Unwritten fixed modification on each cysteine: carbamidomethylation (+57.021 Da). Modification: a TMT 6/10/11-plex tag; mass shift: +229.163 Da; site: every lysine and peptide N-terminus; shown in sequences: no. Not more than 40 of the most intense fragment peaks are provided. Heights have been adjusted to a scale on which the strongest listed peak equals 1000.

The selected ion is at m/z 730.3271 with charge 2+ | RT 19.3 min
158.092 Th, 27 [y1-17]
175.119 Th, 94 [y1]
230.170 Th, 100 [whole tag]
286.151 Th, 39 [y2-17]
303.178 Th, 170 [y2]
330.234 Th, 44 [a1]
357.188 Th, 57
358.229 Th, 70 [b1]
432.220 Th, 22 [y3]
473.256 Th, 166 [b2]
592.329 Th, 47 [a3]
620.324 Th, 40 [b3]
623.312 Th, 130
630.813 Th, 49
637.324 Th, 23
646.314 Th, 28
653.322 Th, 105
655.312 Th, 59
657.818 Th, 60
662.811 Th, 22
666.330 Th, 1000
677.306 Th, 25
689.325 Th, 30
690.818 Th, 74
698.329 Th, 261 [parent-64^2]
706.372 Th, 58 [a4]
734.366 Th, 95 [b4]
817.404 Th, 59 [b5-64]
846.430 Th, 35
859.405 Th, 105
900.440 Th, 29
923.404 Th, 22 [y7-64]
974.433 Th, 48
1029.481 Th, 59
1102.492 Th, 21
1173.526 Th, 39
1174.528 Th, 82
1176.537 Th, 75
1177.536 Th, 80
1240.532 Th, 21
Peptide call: QDFNM[+15.9949]M[+15.9949]EQR (secure, 99%)
Modifications: oxidation on M5 and oxidation on M6 | Molecular formula: C56[13C]4H95N16[15N]O21S2 | Error: -2.6 ppm | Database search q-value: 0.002 | Taxon: Rattus norvegicus | Neutral mass: 1458.640 Da

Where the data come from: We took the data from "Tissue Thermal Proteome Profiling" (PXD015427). Organism(s): Rattus norvegicus. Proteolytic enzyme: trypsin. Mass spectrometer: Q Exactive. Fragmentation method: HCD.